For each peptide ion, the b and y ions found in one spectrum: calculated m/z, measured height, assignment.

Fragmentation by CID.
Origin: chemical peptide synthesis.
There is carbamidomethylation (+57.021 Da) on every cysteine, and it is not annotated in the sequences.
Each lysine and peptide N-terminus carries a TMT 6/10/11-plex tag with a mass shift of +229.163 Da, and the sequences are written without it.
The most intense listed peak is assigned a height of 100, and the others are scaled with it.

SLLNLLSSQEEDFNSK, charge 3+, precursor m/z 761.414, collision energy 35
317.202 , 4 "b1"; 376.276 , 65 "y1"; 430.286 , 5 "b2"
463.308 , 51 "y2"; 543.370 , 19 "b3"; 549.269 , 4 "y7(2+)"
577.351 , 84 "y3"; 613.299 , 4 "y8(2+)"; 657.413 , 66 "b4"
700.331 , 12 "y10(2+)"; 724.419 , 24 "y4"; 770.497 , 35 "b5"
813.415 , 1 "y12(2+)"; 839.446 , 38 "y5"; 883.581 , 100 "b6"
968.489 , 32 "y6"; 970.613 , 47 "b7"; 983.520 , 3 "y15(2+)"
1057.646 , 16 "b8"; 1097.531 , 14 "y7"; 1185.704 , 12 "b9"
1225.590 , 3 "y8"; 1314.747 , 5 "b10"; 1399.654 , 3 "y10"
1443.789 , 3 "b11"; 1558.816 , 1 "b12"

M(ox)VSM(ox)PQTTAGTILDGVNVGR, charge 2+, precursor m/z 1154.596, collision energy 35
601.342 , 100 "y6"; 716.369 , 11 "y7"; 1100.606 , 78 "y11"
1598.850 , 33 "y16"; 1707.849 , 44 "b14"

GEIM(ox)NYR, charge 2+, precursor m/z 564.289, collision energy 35
175.119 , 22 "y1"; 287.192 , 6 "b1"; 338.182 , 25 "y2"
416.234 , 100 "b2"; 452.225 , 12 "y3"; 529.318 , 64 "b3"
599.261 , 9 "y4"; 676.354 , 55 "b4"; 712.345 , 55 "y5"
790.397 , 57 "b5"; 841.387 , 7 "y6"; 953.460 , 50 "b6"

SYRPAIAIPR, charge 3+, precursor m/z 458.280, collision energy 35
175.119 , 17 "y1"; 272.172 , 27 "y2"; 285.192 , 1 "y5(2+)"
317.202 , 12 "b1"; 318.687 , 98 "b3(2+)"; 367.213 , 2 "b4(2+)"
369.237 , 17 "y7(2+)"; 385.256 , 18 "y3"; 402.732 , 13 "b5(2+)"
447.288 , 2 "y8(2+)"; 480.266 , 44 "b2"; 494.793 , 65 "b7(2+)"
528.819 , 13 "y9(2+)"; 551.335 , 100 "b8(2+)"; 569.377 , 53 "y5"
599.861 , 29 "b9(2+)"; 636.367 , 9 "b3"; 640.414 , 16 "y6"
737.467 , 100 "y7"; 988.578 , 11 "b7"; 1101.662 , 3 "b8"

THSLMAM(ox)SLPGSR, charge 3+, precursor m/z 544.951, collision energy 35
175.119 , 3 "y1"; 234.642 , 2 "b2(2+)"; 278.158 , 6 "b3(2+)"
319.172 , 2 "y3"; 331.218 , 1 "b1"; 334.700 , 29 "b4(2+)"
382.192 , 4 "y7(2+)"; 400.220 , 26 "b5(2+)"; 416.225 , 71 "y4"
417.711 , 15 "y8(2+)"; 435.739 , 38 "b6(2+)"; 468.277 , 8 "b2"
483.231 , 10 "y9(2+)"; 509.257 , 34 "b7(2+)"; 529.309 , 100 "y5"
552.773 , 13 "b8(2+)"; 555.309 , 6 "b3"; 583.289 , 1 "y11(2+)"
609.315 , 13 "b9(2+)"; 616.341 , 31 "y6"; 657.841 , 2 "b10(2+)"
668.393 , 17 "b4"; 686.352 , 2 "b11(2+)"; 729.868 , 8 "b12(2+)"
763.377 , 17 "y7"; 799.433 , 13 "b5"; 834.414 , 15 "y8"
870.471 , 6 "b6"; 965.454 , 6 "y9"

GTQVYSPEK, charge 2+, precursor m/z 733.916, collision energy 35
287.192 , 7 "b1"; 376.276 , 55 "y1"; 388.239 , 13 "b2"
505.318 , 6 "y2"; 516.298 , 66 "b3"; 602.371 , 100 "y3"
615.366 , 65 "b4"; 689.403 , 78 "y4"; 778.430 , 60 "b5"
852.466 , 86 "y5"; 865.462 , 64 "b6"; 951.535 , 30 "y6"
962.514 , 2 "b7"; 1079.593 , 11 "y7"; 1091.557 , 33 "b8"
1180.641 , 7 "y8"